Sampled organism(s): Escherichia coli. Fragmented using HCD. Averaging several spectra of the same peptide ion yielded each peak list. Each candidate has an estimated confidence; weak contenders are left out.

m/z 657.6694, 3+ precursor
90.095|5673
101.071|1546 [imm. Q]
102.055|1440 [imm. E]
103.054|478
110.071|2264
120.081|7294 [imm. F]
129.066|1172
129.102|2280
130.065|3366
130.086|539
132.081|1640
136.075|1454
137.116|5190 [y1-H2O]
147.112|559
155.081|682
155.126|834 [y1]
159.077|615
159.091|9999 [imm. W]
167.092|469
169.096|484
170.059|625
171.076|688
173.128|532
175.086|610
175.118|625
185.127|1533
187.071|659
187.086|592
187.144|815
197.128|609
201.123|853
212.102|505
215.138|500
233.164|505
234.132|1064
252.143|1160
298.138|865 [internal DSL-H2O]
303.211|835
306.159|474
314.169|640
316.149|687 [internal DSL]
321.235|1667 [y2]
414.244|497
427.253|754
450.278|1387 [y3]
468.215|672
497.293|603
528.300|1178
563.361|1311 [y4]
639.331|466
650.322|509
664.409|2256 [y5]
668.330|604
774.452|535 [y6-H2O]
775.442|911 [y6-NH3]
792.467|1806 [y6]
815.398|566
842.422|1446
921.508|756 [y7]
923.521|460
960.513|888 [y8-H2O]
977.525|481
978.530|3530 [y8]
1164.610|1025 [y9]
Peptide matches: {"TDKDSLFWGEQTIER[Label:13C(6)15N(4)]K[Label:13C(6)15N(2)]": 0.99}
Chemical formula: C74[13C]12H133N17[15N]6O29
Explained intensity: 50%
Bonds covered: 9 of 15
Species: Escherichia coli